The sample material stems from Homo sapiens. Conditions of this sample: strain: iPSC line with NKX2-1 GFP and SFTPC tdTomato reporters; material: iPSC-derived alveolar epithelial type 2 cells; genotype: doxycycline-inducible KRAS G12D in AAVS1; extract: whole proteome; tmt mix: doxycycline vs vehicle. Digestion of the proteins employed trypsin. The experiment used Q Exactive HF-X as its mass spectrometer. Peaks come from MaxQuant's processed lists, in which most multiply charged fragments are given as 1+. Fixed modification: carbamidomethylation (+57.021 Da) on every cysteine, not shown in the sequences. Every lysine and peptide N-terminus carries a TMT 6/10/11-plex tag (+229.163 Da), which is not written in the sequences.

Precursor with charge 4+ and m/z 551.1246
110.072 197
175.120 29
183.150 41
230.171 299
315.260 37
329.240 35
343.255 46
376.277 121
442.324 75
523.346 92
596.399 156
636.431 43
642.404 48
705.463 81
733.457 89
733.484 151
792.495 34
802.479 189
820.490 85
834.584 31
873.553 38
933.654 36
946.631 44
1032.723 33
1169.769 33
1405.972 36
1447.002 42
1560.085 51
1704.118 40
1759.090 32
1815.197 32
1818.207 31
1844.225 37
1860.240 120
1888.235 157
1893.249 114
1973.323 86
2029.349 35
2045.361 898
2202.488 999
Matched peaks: cleaved tag (230.171), a1 (315.260), b1 (343.255), y1 (376.277), b4 (642.404), y3 (834.584), y4 (933.654), y5 (1032.723), b7 (1169.769), y7 (1447.002), y8 (1560.085)
Peptide call: LGLELGKVVTKK [0.90]
Chemical formula: C91[13C]16H189N19[15N]4O24
Calculated monoisotopic mass: 2200.4694 Da
Precursor mass error: -0.0 ppm
Matched intensity: 16%
Cleavages seen: 7 of 11